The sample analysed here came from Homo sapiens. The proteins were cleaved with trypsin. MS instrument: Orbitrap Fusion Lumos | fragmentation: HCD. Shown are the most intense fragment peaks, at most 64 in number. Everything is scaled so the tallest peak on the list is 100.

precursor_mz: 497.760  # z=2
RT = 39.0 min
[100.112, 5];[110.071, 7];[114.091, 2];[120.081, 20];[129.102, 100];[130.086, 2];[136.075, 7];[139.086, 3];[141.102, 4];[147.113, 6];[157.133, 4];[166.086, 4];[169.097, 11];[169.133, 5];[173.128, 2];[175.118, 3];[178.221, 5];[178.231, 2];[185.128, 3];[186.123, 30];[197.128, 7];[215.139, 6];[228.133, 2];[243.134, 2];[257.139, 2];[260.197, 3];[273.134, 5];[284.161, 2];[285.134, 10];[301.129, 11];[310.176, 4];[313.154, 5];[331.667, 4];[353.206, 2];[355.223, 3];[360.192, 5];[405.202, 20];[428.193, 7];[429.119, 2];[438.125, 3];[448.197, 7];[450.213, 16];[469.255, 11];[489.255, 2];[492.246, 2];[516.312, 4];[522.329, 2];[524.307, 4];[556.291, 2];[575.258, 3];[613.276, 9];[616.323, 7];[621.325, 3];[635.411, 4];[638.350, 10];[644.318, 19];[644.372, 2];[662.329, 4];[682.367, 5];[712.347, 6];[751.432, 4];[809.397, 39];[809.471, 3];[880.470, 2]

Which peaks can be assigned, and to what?
166.09	y1 +F
313.15	y2 +F
450.21	y3 +H
613.28	y4 +Y
712.35	y5 +V
809.40	y6 +P
405.20	y6++
469.26	y7++ +K
186.12	b2 +GK
682.37	b6
169.10	b2-NH3
360.19	internal PVY
448.20	internal YHF
644.32	internal PVYHF
110.07	imm H
120.08	imm F
136.08	imm Y

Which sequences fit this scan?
{"GKPVYHFF": "secure"}